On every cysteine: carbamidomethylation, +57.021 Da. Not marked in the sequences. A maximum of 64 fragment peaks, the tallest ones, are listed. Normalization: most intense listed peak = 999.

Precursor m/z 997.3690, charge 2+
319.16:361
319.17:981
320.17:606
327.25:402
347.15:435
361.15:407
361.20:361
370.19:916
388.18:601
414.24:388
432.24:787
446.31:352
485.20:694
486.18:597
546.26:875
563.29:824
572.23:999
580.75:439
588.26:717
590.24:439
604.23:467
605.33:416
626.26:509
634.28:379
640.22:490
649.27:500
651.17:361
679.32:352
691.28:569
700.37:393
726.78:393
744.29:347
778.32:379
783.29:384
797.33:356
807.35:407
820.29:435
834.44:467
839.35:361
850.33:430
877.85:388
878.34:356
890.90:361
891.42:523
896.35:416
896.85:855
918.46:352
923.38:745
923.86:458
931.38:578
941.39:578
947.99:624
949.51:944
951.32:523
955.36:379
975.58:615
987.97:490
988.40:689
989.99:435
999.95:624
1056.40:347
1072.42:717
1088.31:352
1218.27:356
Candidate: GDNTDSTSYMDEDMIDAN (99%)
PTMs: none
Chemical formula: C77H116N20O38S2
Calculated monoisotopic mass: 1992.7201 Da
Precursor mass error: +1.7 ppm
Matched intensity: 29%
Bonds covered: 10 of 17
Protein: V-type proton ATPase subunit a, vacuolar isoform (VPH1, P32563)
Protein's organism: Saccharomyces cerevisiae
Specificity: one end was not made by the enzyme
Stretches of unproven order: G1-T4, D5-S6, E12-D13, D16-N18
Fragment ions: 319.17 = y3, 370.19 = b4-H2O, 388.18 = b4, 432.24 = y4, 485.20 = b5-H2O, 563.29 = y5, 572.23 = b6-H2O, 590.24 = b6, 691.28 = b7, 778.32 = b8, 807.35 = y7, 941.39 = b9, 988.40 = p-H2O^2, 1072.42 = b10

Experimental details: The biological source of the sample is Saccharomyces cerevisiae. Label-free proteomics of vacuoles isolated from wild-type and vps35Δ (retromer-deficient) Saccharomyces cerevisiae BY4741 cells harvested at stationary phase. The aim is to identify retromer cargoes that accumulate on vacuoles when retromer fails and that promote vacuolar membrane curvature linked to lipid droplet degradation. Sample conditions: strain: BY4741; material: isolated vacuoles; genotype: vps35 deletion; time: stationary phase. Cleaved with trypsin. Fragment tolerance: 0.5 m/z.